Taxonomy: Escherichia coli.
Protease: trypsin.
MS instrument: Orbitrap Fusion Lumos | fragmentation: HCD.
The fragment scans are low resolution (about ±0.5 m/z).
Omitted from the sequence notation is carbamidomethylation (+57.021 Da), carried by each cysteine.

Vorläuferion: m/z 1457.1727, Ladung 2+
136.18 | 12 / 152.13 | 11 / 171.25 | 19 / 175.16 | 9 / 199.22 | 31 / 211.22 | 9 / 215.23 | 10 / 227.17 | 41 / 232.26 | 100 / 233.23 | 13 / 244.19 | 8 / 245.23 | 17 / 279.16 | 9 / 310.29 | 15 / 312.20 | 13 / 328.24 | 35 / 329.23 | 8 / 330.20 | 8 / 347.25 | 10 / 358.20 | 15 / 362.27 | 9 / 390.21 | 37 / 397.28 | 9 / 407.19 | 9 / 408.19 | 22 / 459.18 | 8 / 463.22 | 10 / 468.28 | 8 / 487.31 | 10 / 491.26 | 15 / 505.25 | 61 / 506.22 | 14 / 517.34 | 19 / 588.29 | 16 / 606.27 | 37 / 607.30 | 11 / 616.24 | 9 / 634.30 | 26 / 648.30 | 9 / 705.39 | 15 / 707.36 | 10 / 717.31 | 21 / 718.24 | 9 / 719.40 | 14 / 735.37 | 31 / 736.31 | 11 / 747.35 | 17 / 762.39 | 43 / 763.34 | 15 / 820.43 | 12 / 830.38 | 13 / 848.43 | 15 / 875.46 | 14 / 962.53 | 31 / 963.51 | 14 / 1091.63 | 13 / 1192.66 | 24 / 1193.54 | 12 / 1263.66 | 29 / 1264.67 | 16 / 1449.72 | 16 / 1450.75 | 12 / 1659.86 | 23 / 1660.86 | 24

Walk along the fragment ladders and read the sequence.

Precursor at m/z 1457.1727 and 2+, hence neutral mass 2912.331 Da.

The y ions, taken from the C-terminus, build up from water plus a proton (19.018):
y1 175.16: +156.14 = R
y2 232.26: +57.10 = G
y3 347.25: +114.99 = D
y5 517.34: +170.09 = a gap (could be A + V, or G + L/I, in either order)
y6 648.30: +130.96 = M
y7 705.39: +57.09 = G
y8 762.39: +57.00 = G
y9 875.46: +113.07 = L/I
y10 962.53: +87.07 = S
y11 1091.63: +129.10 = E
y12 1192.66: +101.03 = T
y13 1263.66: +71.00 = A
y14 1449.72: +186.06 = W
y16 1659.86: +210.14 = a gap (could be L/I + P, in either order)
Subtracting the last y ion from MH+: 1253.48 = a gap, not read here

Start at 1.007 (a proton) and follow the b series from the N-terminus:
b2 199.22: +198.21 = a gap (could be P + T, or V + V, in either order)
b3 328.24: +129.02 = E
b4 491.26: +163.02 = Y
b5 606.27: +115.01 = D
b6 735.37: +129.10 = E
b7 848.43: +113.06 = L/I

From b 848.43, y 1659.86 and the neutral mass: 406.06 = a gap, not read here

Together the steps give <gap 198.21>EYDEL<gap 406.06><gap 210.14>WATESLGGM<gap 170.09>DGR, with each open stretch written as its mass. L stands for leucine or isoleucine, which have the same mass.

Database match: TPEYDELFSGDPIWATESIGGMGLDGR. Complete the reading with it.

TP weighs 198.100, for the gap of 198.21.
FSGD weighs 406.149, for the gap of 406.06.
PI weighs 210.137, for the gap of 210.14.
GL weighs 170.106, for the gap of 170.09.
Its calculated mass is 2912.317 Da, and the precursor gives 2912.331.

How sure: 99%
Fragment assignments: 175.16 [y1], 232.26 [y2], 347.25 [y3], 517.34 [y5], 648.30 [y6], 705.39 [y7], 762.39 [y8], 875.46 [y9], 962.53 [y10], 1091.63 [y11], 1192.66 [y12], 1263.66 [y13], 1449.72 [y14], 1659.86 [y16], 199.22 [b2], 328.24 [b3], 491.26 [b4], 606.27 [b5], 735.37 [b6], 848.43 [b7], 215.23 [y2-NH3], 330.20 [y3-NH3], 310.29 [b3-H2O], 588.29 [b5-H2O], 717.31 [b6-H2O], 830.38 [b7-H2O], 171.25 [a2], 463.22 [a4], 707.36 [a6], 820.43 [a7], 136.18 [imm. Y], 607.30 [b5 13C], 718.24 [b6-H2O 13C], 736.31 [b6 13C], 763.34 [y8 13C], 963.51 [y10 13C], 1193.54 [y12 13C], 1264.67 [y13 13C], 1450.75 [y14 13C], 1660.86 [y16 13C]